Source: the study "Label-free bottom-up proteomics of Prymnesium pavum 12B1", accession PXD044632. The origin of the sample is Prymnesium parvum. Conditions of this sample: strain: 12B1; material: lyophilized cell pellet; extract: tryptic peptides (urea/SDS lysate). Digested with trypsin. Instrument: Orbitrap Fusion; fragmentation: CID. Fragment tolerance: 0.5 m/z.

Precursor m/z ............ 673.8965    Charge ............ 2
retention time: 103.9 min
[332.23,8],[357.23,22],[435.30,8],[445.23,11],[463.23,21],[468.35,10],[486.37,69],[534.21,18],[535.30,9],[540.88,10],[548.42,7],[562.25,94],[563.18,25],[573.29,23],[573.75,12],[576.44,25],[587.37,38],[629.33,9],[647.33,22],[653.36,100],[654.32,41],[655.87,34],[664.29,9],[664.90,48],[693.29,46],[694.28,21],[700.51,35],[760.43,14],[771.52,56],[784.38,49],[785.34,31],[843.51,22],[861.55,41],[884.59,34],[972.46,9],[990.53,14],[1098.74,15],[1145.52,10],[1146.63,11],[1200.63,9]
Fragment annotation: 357.23 = y3 | 486.37 = y4 | 587.37 = y5 | 700.51 = y6 | 771.52 = y7 | 884.59 = y8 | 1098.74 = y10 | 463.23 = b4 | 576.44 = b5 | 647.33 = b6 | 760.43 = b7 | 861.55 = b8 | 990.53 = b9 | 1200.63 = b11 | 468.35 = y4-H2O | 540.88 = y10-H2O 2+ | 332.23 = b3-H2O | 445.23 = b4-H2O | 629.33 = b6-H2O | 843.51 = b8-H2O | 435.30 = a4 | 548.42 = a5 | 664.90 = precursor-H2O 2+
Peptide: FTTLIALTEPLK
Match confidence: confident, 99%
Alternatives: none
Modifications: none; Calculated mass: 1345.7857 Da; Error: -5.4 ppm; Intensity explained: 50%; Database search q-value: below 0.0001; Protein: Altered inheritance of mitochondria protein 24, mitochondrial (AB1Y20_014598, A0AB34IB98)